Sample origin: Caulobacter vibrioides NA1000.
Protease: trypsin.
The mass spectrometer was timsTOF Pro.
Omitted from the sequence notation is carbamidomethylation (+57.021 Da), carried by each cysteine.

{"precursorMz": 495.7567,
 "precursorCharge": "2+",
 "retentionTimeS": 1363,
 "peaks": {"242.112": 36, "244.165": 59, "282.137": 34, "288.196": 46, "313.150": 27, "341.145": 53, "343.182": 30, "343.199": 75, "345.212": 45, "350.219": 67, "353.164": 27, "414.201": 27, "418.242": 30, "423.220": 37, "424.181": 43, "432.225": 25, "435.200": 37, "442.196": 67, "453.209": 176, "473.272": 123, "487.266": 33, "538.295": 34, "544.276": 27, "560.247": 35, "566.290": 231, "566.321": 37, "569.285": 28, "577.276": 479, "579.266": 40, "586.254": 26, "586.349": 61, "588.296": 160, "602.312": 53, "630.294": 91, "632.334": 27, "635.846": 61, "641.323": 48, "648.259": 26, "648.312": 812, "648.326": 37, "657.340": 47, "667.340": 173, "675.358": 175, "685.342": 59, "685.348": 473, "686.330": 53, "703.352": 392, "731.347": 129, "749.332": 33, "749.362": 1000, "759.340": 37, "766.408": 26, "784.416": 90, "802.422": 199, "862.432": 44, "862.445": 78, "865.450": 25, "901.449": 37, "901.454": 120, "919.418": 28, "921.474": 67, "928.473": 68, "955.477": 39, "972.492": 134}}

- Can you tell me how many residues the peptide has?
  Peptide length = 9 residues.

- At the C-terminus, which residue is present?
  Arginine, R.

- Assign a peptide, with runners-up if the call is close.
  AGLTACELR
Reliability: firm

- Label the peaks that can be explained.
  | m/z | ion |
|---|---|
| 343.199 | b4 |
| 560.247 | y4-NH3 |
| 577.276 | y4 |
| 648.312 | y5 |
| 731.347 | y6-H2O |
| 749.362 | y6 |
| 862.445 | y7 |
| 901.454 | y8-H2O |
Further peaks fit a co-eluting peptide: TDVHIHVPDGATPK (3+, m/z 496.26): y2 244.165, y3 345.212, b4 453.209, y5 473.272, b5 566.290, y6 588.296, y7 685.348, b6 703.352, y8 784.416, b7 802.422, y9 921.474